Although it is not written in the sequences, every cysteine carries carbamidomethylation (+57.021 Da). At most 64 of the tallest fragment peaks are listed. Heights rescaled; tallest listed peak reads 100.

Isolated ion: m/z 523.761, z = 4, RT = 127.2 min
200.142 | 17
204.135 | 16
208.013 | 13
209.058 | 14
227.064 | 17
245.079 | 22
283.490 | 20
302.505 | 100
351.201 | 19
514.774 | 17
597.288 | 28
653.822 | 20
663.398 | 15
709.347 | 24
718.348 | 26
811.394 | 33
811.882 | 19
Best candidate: EDLIWELLNQAQEHFGK with a sodium ion in place of a proton (+21.982 Da); the site is not settled
Confidence: 40%
Neutral mass: 2091.015 Da
Ions assigned: 204.135: y2; 227.064: b2-H2O; 245.079: b2; 351.201: y3; 597.288: y10^2; 653.822: y11^2; 709.347: y12-H2O^2; 718.348: y12^2; 811.394: y13^2

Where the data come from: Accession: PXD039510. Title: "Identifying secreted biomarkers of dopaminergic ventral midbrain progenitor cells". The sample was sourced from Homo sapiens. Conditions of this sample: method: label-free LC-MS/MS, Q Exactive HF-X. The protease here was trypsin. Fragmentation was carried out by HCD.